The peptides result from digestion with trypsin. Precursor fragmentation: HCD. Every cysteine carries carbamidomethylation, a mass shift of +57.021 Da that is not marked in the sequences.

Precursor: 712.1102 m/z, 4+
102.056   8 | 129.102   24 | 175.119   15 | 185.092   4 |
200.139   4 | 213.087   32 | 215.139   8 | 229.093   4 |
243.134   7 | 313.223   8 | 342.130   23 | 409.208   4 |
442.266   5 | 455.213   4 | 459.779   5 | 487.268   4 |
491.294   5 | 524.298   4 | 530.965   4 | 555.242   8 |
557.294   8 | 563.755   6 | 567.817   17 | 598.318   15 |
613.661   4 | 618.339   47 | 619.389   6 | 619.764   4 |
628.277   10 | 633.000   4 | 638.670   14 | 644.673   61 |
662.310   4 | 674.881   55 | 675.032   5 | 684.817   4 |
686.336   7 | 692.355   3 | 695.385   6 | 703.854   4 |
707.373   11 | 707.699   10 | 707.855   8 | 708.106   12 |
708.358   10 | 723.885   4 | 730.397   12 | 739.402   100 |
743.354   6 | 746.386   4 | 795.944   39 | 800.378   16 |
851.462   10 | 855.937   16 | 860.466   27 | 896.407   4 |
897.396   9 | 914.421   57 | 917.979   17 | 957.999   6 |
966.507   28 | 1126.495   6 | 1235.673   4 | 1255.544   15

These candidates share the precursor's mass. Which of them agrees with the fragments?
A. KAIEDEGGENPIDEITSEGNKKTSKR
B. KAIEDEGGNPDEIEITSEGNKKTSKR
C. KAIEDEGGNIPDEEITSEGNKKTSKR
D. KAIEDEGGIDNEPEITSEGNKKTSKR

B, namely KAIEDEGGNPDEIEITSEGNKKTSKR. Matched b and y ions by option: 18 for A, 29 for B, 21 for C and 18 for D.

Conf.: 99%
What each peak is: 102.06 [imm. E], 175.12 [y1], 185.09 [int(PD-CO)], 200.14 [b2], 213.09 [int(PD)], 215.14 [int(IT)], 229.09 [int(GGN)], 243.13 [int(IE)], 313.22 [b3], 342.13 [int(PDE)], 442.27 [b4], 455.21 [int(PDEI)], 459.78 [y8++], 491.29 [y4], 524.30 [y9++], 530.97 [y14+++], 555.24 [b11-NH3++], 557.29 [b5], 563.76 [b11++], 567.82 [y10++], 618.34 [y11++], 619.39 [y5], 619.76 [b12-NH3++], 628.28 [b12++], 644.67 [y17+++], 674.88 [y12++], 684.82 [b13++], 686.34 [b6], 707.86 [p-NH3++++], 708.11 [p-NH3++++ 13C], 708.36 [p-NH3++++ 13C2], 730.40 [y13-H2O++], 739.40 [y13++], 743.35 [b7], 795.94 [y14++], 800.38 [b8], 851.46 [y15-H2O++], 860.47 [y15++], 896.41 [b9-H2O], 897.40 [b9-NH3], 914.42 [b9], 917.98 [y16++], 958.00 [y17-NH3++], 966.51 [y17++], 1126.50 [b11], 1235.67 [y11], 1255.54 [b12]